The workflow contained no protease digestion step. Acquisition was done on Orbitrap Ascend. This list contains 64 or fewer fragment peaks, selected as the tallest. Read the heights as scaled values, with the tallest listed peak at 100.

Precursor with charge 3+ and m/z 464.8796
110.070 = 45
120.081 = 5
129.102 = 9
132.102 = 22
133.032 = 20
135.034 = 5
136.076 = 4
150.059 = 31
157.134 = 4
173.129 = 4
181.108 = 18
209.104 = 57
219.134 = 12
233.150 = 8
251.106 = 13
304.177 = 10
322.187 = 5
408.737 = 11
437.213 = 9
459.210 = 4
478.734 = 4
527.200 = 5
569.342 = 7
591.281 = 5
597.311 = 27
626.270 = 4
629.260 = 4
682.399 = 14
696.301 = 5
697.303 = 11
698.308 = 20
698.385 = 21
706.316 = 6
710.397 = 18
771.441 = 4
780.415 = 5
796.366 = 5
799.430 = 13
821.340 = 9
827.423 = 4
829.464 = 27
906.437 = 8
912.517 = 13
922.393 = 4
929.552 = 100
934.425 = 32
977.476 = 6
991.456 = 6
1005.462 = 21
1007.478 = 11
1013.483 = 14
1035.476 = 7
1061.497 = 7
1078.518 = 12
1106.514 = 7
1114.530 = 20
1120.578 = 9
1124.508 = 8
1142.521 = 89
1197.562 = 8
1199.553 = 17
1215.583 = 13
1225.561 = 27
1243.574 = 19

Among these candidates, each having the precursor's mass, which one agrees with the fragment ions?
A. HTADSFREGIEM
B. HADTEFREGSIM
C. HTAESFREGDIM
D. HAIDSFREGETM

D; HAIDSFREGETM. Series b and y, matched ions: 3 for A, 3 for B, 2 for C and 10 for D.

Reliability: firm
Fragment matches:
mz,ion
150.059,y1 +M
251.106,y2 +T
209.104,b2 +HA
322.187,b3 +I
437.213,b4 +D
827.423,b7 +SFR
478.734,b8++ +E
1013.483,b9 +G
1142.521,b10 +E
1243.574,b11 +T
304.177,b3-H2O
1124.508,b10-H2O
1225.561,b11-H2O
181.108,a2
1114.530,a10
1215.583,a11
459.210,precursor-NH3+++
110.070,immonium H
120.081,immonium F